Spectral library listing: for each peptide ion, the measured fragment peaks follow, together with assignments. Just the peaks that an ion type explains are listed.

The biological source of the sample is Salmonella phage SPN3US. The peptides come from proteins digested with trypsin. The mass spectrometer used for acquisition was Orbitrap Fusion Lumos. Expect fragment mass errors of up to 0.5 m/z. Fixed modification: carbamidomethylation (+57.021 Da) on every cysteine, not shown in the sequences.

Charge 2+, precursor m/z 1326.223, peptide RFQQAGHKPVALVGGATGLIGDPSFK
478.23 [100.0] y4+,
1087.90 [29.5] b22++,
953.54 [27.8] b8+,
479.28 [23.7] y4+ iso1,
954.51 [16.8] b8+ iso1,
650.37 [11.1] y6+,
294.22 [9.4] y2+,
381.26 [8.2] y3+,
825.42 [7.4] b7+,
763.50 [6.5] y7+,
460.27 [5.0] y4-H2O+,
1220.58 [4.5] b11+,
826.25 [4.3] b7+ iso1,
593.34 [4.3] y5+,
631.29 [4.2] b5+,
933.56 [3.5] y9+,
808.46 [3.4] b7-NH3+,
1219.72 [3.4] y13+,
363.21 [2.8] y3-H2O+
Confidence: near certain

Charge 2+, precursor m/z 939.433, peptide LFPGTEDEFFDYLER
809.49 [100.0] y13++,
580.32 [48.5] y4+,
233.26 [39.5] a2+,
989.41 [34.7] y7+,
842.44 [34.6] y6+,
175.11 [31.6] y1+,
120.17 [30.3] imm(F),
1118.50 [30.3] y8+,
695.36 [25.2] y5+,
399.19 [18.8] y3-H2O+,
1233.51 [17.6] y9+,
136.19 [16.2] imm(Y),
261.23 [15.4] b2+,
157.05 [13.2] y1-H2O+,
417.21 [11.7] y3+
Confidence: near certain

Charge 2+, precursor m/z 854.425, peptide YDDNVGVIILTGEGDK
1101.59 [100.0] y11+,
945.54 [87.4] y9+,
505.32 [46.2] y5+,
832.46 [46.0] y8+,
719.32 [44.2] y7+,
606.30 [43.8] y6+,
508.18 [36.6] b4+,
129.04 [32.1] y1-H2O+,
607.29 [29.5] b5+,
579.35 [26.8] a5+,
147.18 [23.8] y1+,
279.23 [23.5] b2+,
394.17 [23.3] b3+,
491.19 [18.6] b4-NH3+,
1044.65 [18.5] y10+
Confidence: near certain

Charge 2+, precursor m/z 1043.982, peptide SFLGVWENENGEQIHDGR
175.09 [100.0] y1+,
405.21 [97.9] b4+,
347.14 [92.3] y3+,
484.29 [75.5] y4+,
232.18 [69.5] y2+,
110.20 [64.9] imm(H),
207.20 [62.3] a2+,
672.34 [59.7] b6-H2O+,
725.49 [53.1] y6+,
235.12 [51.8] b2+,
159.10 [39.8] imm(W),
911.52 [37.2] y8+,
504.20 [36.9] b5+,
926.94 [36.0] y16++,
1035.70 [31.9] precursor-NH3++,
1034.98 [31.1] precursor-H2O++
Confidence: near certain

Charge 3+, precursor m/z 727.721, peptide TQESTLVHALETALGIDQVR
687.41 [100.0] y6+,
230.18 [60.1] b2+,
800.53 [59.7] y7+,
976.58 [52.4] y18++,
632.35 [39.8] a6+,
967.53 [31.0] b9+,
175.18 [30.0] y1+,
517.32 [27.7] y4+,
213.17 [27.0] b2-NH3+,
630.33 [25.1] y5+,
712.10 [24.2] y13++,
854.53 [23.2] y8-NH3+,
402.30 [23.1] y3+,
972.55 [22.8] y9+,
871.53 [21.5] y8+,
596.32 [20.5] b11-H2O++,
682.36 [19.7] b13-H2O++,
359.18 [19.6] b3+
Confidence: near certain